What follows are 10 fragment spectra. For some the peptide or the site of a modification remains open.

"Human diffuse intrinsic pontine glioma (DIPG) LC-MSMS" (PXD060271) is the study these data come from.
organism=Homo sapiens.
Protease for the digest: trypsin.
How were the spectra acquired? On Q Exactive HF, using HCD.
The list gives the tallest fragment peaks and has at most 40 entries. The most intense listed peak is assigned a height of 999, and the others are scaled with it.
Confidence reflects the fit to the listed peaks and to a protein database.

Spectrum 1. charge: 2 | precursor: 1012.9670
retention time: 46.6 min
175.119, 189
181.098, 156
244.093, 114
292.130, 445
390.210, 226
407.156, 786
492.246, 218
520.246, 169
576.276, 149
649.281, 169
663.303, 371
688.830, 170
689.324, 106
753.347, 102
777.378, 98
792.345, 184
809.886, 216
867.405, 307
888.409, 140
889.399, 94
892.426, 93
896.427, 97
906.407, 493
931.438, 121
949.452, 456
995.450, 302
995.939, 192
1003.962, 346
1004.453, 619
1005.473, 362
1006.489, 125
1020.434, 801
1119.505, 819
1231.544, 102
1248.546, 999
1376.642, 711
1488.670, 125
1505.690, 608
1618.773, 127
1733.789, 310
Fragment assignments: y1 +R 175.119, y3 +SQ 390.210, y5 +GE 576.276, y6 +S 663.303, y7 +E 792.345, y9 +NN 1020.434, y10 +V 1119.505, y11 +E 1248.546, y12 +K 1376.642, y12^2+ 688.830, y13 +E 1505.690, y13^2+ 753.347, y14 +I 1618.773, y14^2+ 809.886, y15 +D 1733.789, y15^2+ 867.405, y16^2+ +Q 931.438, b2 +YQ 292.130, b3 +D 407.156, b4 +I 520.246, b5 +E 649.281, b6 +K 777.378, b7 +E 906.407, b8 +V 1005.473, b7-H2O 888.409, b7-NH3 889.399, b13-H2O 1488.670, a4 492.246, p-H2O^2+ 1003.962, p-NH3^2+ 1004.453, int QD 244.093
Sequences that fit:
  YQDIEKEVNNESGESQR (confidence 99%)
PTMs: none | Protein: Cell death regulator Aven (AVEN, Q9NQS1) | Protein positions: 121-137 | Neutral mass: 2023.919 Da | Order taken from the database: G13-E14, S15-Q16

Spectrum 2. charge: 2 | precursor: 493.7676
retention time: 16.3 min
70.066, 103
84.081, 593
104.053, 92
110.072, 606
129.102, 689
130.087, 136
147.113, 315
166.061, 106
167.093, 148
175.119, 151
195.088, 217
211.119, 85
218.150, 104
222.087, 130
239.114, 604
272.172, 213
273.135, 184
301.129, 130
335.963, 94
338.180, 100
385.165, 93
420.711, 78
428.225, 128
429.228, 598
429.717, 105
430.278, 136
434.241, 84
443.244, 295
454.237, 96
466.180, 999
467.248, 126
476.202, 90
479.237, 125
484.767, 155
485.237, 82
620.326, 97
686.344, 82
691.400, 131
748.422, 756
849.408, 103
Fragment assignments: y1 +K 147.113, y6 691.400, y7 +G 748.422, y8^2+ +H 443.244, b2 +TH 239.114, b8^2+ 420.711, y1-H2O 129.102, y1-NH3 130.087, a2 211.119, p-H2O^2+ 484.767, Imm-P 70.066, Imm-K-NH3 84.081, Imm-H 110.072
Sequences that fit:
  THGGPRPHK (confidence 98%)
PTMs: none | Protein: Zinc finger protein 358 (ZNF358, Q9NW07) | Protein positions: 256-264 | Neutral mass: 985.521 Da | Order taken from the database: G4-H8

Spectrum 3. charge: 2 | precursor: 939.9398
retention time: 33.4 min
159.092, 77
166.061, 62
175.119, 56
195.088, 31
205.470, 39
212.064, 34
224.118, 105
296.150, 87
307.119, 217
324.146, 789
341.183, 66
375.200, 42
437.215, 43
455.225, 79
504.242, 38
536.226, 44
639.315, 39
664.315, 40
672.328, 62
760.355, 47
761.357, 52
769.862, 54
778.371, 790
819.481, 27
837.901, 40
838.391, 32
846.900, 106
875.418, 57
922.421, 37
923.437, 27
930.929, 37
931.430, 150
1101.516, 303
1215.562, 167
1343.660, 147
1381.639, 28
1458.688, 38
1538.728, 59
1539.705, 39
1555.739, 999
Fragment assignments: y1 +R 175.119, y3 +AE 375.200, y4 +E 504.242, y9 1101.516, y10 +N 1215.562, y11 +K 1343.660, y11^2+ 672.328, y12 +D 1458.688, y13 +P 1555.739, y14^2+ +H 846.900, b2 +WH 324.146, b4 +PD 536.226, b5 +K 664.315, b6 +N 778.371, b7 +P 875.418, y13-NH3 1538.728, y13-NH3^2+ 769.862, y14-H2O^2+ 837.901, y14-NH3^2+ 838.391, b6-H2O 760.355, a2 296.150, p-H2O^2+ 930.929, p-NH3^2+ 931.430, int PDK 341.183, int PDKN 455.225, Imm-W 159.092
Sequences that fit:
  WHPDKNPENKEEAER (confidence 99%)
PTMs: none | Neutral mass: 1877.865 Da | Order taken from the database: E8-E11, A13-E14

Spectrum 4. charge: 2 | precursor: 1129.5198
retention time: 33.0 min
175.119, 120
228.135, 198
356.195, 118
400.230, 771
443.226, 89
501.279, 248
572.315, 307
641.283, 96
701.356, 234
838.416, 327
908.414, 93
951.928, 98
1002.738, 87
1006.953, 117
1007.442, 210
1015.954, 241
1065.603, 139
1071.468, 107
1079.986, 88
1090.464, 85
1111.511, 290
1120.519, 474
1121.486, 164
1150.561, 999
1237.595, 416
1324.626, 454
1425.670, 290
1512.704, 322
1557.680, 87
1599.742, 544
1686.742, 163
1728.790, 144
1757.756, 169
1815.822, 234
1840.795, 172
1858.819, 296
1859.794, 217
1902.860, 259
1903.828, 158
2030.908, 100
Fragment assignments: y1 +R 175.119, y4 +PGA 400.230, y5 +T 501.279, y6 +A 572.315, y7 +E 701.356, y8 +H 838.416, y11 +PSQ 1150.561, y12 +S 1237.595, y13 +S 1324.626, y14 +T 1425.670, y15 +S 1512.704, y16 +S 1599.742, y17 +E 1728.790, y18 +S 1815.822, y18^2+ 908.414, y19 +S 1902.860, y19^2+ 951.928, y20 +Q 2030.908, y20^2+ 1015.954, y21^2+ +Q 1079.986, b2 +VQ 228.135, b3 +Q 356.195, b4 +S 443.226, b15 1557.680, b16 +E 1686.742, b17 +A 1757.756, b18 +T 1858.819, b20^2+ +PG 1006.953, y20-NH3^2+ 1007.442, y21-NH3^2+ 1071.468, b6-H2O 641.283, b11-H2O 1090.464, b18-H2O 1840.795, p-H2O^2+ 1120.519
Sequences that fit:
  VQQSSESSTSSPSQHEATPGAR (confidence 99%)
PTMs: none | Neutral mass: 2257.025 Da | Order taken from the database: P12-Q14, P19-G20

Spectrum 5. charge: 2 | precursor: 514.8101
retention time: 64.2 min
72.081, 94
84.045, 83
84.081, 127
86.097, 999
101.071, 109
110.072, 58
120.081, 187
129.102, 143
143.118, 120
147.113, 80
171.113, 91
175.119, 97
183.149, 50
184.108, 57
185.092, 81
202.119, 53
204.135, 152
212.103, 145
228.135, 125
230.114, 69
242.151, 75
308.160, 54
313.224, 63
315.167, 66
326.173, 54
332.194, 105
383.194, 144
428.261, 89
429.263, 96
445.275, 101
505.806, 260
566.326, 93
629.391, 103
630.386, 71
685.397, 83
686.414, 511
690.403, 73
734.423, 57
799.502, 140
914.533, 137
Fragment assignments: y1 +K 147.113, y2 +G 204.135, y3 +Q 332.194, y4 +L 445.275, y6 +LA 629.391, y7 +G 686.414, y8 +I 799.502, b2 +QT 230.114, y1-H2O 129.102, y3-NH3 315.167, b2-H2O 212.103, b3-NH3 326.173, b4-NH3 383.194, b6-H2O 566.326, a1 101.071, a2 202.119, p-H2O^2+ 505.806, int IG-CO 143.118, int IG 171.113, int LQ 242.151, Imm-Q-NH3 84.045, Imm-K-NH3 84.081, Imm-L/I 86.097
Sequences that fit:
  QTIGLALQGK (confidence 99%)
PTMs: none | Protein: Probable ATP-dependent RNA helicase DDX10 (DDX10, Q13206) | Protein positions: 98-107 | Neutral mass: 1027.606 Da | Order taken from the database: Q1-T2, L5-A6

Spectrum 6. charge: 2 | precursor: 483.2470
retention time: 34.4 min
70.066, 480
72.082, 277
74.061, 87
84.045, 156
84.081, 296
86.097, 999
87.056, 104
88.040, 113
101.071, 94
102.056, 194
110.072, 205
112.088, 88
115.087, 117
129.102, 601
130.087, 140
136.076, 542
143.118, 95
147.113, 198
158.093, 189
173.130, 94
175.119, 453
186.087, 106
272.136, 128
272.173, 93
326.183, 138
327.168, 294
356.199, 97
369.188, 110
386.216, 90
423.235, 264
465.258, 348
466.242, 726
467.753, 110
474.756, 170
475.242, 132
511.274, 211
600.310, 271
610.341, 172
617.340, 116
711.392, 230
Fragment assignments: y1 +K 147.113, y5 617.340, b2 +NA 186.087, y1-H2O 129.102, y1-NH3 130.087, y5-NH3 600.310, a1 87.056, a2 158.093, Imm-V 72.082, Imm-K-NH3 84.081, Imm-H 110.072, Imm-Y 136.076
Sequences that fit:
  NAYHAVYK (confidence 90%)
PTMs: none | Protein: Nck-associated protein 1 (NCKAP1, Q9Y2A7) | Protein positions: 1114-1121 | Neutral mass: 964.479 Da | Order taken from the database: N1-A2, H4-Y7

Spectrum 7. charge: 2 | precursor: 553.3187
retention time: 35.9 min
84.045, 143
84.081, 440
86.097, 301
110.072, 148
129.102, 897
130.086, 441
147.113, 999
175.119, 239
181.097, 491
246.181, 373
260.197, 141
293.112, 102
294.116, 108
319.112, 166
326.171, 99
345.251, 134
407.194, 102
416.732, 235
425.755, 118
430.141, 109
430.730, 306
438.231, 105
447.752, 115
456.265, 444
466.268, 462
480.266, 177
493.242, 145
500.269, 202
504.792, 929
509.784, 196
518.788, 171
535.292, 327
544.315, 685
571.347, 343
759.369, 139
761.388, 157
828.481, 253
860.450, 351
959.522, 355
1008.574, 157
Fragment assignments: y1 +K 147.113, y3 +ME 407.194, y4 +K 535.292, b5 571.347, b8 +KME 959.522, b8^2+ 480.266, y1-H2O 129.102, y1-NH3 130.086, p-H2O^2+ 544.315, Imm-E-H2O 84.045, Imm-K-NH3 84.081, Imm-L/I 86.097
Sequences that fit:
  KLTEVKMEK (confidence 55%)
  anything else (confidence 45%)
Neutral mass: 1104.623 Da

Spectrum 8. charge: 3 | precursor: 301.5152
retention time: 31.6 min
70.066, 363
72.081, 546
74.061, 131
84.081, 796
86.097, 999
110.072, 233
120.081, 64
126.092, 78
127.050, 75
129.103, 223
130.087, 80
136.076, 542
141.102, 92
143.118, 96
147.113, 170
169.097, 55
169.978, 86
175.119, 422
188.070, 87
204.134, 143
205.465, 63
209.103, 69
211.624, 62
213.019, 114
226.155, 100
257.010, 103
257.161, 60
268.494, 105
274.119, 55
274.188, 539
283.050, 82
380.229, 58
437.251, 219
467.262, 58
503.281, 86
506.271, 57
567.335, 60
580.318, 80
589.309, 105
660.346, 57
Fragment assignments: y1 +R 175.119, y2 +V 274.188, y5 +GHV 567.335, y7^3+ +HV 268.494, y2-NH3 257.161, Imm-V 72.081, Imm-H 110.072
Sequences that fit:
  VHVGHVVR (confidence 90%)
PTMs: none | Protein: Kanadaptin (SLC4A1AP, Q9BWU0) | Protein positions: 203-210 | Neutral mass: 901.524 Da | Order taken from the database: H2-V3, G4-V6

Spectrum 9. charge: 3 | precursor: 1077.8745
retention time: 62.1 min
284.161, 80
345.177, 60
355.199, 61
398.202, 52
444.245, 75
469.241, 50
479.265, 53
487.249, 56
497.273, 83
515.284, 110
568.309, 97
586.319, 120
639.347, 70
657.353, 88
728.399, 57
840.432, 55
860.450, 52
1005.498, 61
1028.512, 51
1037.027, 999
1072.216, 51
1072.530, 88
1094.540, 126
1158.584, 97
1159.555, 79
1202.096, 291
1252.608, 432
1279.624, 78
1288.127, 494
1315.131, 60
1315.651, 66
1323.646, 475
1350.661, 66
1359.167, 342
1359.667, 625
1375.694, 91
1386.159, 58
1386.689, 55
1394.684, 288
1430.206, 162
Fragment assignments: y8 840.432, y18^2+ 1037.027, y19^2+ +D 1094.540, y21^2+ +SQ 1202.096, y22^2+ +T 1252.608, y23^2+ +A 1288.127, y24^2+ +A 1323.646, y25^2+ +A 1359.167, y26^2+ +A 1394.684, y27^2+ +A 1430.206, b5 444.245, b6 +A 515.284, b7 +A 586.319, b8 +A 657.353, b9 +A 728.399, b13 1159.555, y18-NH3^2+ 1028.512, y23-NH3^2+ 1279.624, y24-NH3^2+ 1315.131, y26-NH3^2+ 1386.159, b3-H2O 284.161, b4-H2O 355.199, b6-H2O 497.273, b7-H2O 568.309, b8-H2O 639.347, int TTAA 345.177, y25^2+ iso1 1359.667
Sequences that fit:
  VTTAAAAAATSQDPEQHLTELREPAPGTNQR (confidence 90%)
PTMs: none | Protein: COP9 signalosome complex subunit 7a (COPS7A, Q9UBW8) | Protein positions: 222-252 | Neutral mass: 3230.602 Da | Order taken from the database: V1-A4, S11-Q12, P14-E23, P24-R31

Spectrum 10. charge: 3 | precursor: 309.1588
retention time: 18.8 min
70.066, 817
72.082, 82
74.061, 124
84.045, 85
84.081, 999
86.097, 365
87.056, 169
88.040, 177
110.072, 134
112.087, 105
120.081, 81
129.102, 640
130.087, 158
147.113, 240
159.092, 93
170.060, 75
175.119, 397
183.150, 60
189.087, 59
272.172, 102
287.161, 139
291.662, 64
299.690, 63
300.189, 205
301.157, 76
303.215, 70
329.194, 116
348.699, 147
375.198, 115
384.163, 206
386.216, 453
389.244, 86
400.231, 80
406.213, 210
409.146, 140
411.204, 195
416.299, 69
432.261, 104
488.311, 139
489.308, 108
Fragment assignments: y1 +R 175.119, y2 +P 272.172, y3 +G 329.194, y4 +G 386.216, y7^2+ +RGP 348.699, y8^2+ +D 406.213, a1 87.056, Imm-P 70.066, Imm-D 88.040, Imm-R-NH3 112.087
Sequences that fit:
  NDRGPGGPR (confidence 99%)
PTMs: none | Protein: Ras GTPase-activating protein-binding protein 2 (G3BP2, Q9UN86) | Protein positions: 430-438 | Neutral mass: 924.455 Da | Order taken from the database: R3-P5